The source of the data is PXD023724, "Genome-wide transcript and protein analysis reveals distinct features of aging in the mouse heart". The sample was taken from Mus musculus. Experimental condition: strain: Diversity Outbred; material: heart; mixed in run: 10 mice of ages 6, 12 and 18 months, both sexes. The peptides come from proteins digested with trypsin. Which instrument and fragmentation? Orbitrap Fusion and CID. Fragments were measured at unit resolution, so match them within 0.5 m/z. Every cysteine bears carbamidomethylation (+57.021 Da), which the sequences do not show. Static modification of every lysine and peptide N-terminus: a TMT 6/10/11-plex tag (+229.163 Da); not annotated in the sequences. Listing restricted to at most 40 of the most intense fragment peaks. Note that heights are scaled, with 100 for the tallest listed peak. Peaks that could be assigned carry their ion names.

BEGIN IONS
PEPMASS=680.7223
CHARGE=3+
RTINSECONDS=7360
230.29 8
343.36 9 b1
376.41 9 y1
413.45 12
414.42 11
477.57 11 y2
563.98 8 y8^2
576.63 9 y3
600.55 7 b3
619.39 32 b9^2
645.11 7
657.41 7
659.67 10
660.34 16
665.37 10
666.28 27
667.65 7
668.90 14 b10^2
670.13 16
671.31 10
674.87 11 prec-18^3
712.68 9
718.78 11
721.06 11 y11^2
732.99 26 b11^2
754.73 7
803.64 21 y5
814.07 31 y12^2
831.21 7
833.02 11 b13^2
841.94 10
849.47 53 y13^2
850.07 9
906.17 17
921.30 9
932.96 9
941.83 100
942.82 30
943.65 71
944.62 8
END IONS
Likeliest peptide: LAWTNVATEVQVTK, carrying a sodium ion in place of a proton (+21.982 Da) at an undetermined site
Confidence: 90%
Species: Mus musculus